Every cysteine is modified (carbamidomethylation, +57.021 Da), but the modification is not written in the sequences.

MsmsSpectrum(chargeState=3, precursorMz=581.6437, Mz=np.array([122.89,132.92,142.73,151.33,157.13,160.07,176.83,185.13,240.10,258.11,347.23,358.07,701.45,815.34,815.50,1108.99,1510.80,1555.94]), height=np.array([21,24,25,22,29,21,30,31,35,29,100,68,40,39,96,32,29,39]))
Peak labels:
m/z 347.23: y3
m/z 701.45: y6
m/z 815.50: y7
m/z 185.13: b2
m/z 815.34: b7
m/z 157.13: a2
m/z 240.10: EQ-H2O internal
m/z 258.11: EQ internal
Candidate peptides:
1) LAEDEEQLNQLLSIK, 90%
Precursor error: -0.3 ppm
Share of listed intensity explained: 56%
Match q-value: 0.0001
Source protein: Actin-related protein 5 (LOC113492746, A0A7E5VD32)
Position in protein: 314-328
Species: Trichoplusia ni
Precursor neutral mass: 1741.909 Da

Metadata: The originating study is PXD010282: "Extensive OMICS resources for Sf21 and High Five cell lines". The study covers Spodoptera frugiperda and Trichoplusia ni. Experimental condition: strain: High Five; material: cells; extract: tryptic peptides, high pH reversed-phase prefractionated; method: MaxQuant Andromeda peak list, HCD FTMS. Digestion was done with trypsin. Processing: isotope clusters collapsed and converted to charge 1; other peaks left as measured.